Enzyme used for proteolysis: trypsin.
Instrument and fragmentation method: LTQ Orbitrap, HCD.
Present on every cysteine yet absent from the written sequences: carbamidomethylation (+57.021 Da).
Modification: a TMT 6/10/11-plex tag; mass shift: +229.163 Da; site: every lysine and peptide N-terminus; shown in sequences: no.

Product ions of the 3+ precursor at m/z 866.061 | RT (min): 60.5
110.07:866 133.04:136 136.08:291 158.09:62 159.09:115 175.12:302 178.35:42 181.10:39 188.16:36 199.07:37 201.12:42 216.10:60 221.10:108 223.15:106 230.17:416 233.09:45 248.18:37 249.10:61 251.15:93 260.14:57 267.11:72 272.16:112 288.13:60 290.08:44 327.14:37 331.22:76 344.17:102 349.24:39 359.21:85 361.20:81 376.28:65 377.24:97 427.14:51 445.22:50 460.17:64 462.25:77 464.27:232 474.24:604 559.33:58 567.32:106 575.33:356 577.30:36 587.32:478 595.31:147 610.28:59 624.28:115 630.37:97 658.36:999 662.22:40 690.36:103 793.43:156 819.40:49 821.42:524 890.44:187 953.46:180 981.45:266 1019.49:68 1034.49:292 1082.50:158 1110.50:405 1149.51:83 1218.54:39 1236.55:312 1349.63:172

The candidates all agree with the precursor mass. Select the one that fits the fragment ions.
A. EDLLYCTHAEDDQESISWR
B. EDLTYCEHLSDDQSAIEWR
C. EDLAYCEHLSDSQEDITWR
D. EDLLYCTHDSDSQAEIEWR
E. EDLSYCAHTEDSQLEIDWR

The answer is C. A count of matched b and y ions gives 5 for A, 5 for B, 18 for C, 5 for D and 5 for E.

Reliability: 0.99
Assigned peaks: H immonium at 110.07, C(cam) immonium at 133.04, Y immonium at 136.08, y1-17 at 158.09, W immonium at 159.09, y1 at 175.12, LS internal at 201.12, SQ internal at 216.10, HL-28 internal at 223.15, whole tag at 230.17, EH-18 internal at 249.10, HL internal at 251.15, TW-28 internal at 260.14, EH internal at 267.11, TW internal at 288.13, CE internal at 290.08, a1 at 331.22, y2-17 at 344.17, b1 at 359.21, y2 at 361.20, CEH internal at 427.14, y3-17 at 445.22, DSQE internal at 460.17, y3 at 462.25, b2 at 474.24, a3 at 559.33, y4 at 575.33, b3 at 587.32, b8(2+) at 624.28, a4 at 630.37, b4 at 658.36, y5 at 690.36, a5 at 793.43, y6 at 819.40, b5 at 821.42, a6 at 953.46, b6 at 981.45, y8 at 1034.49, a7 at 1082.50, b7 at 1110.50, y9 at 1149.51, y10-18 at 1218.54, y10 at 1236.55, y11 at 1349.63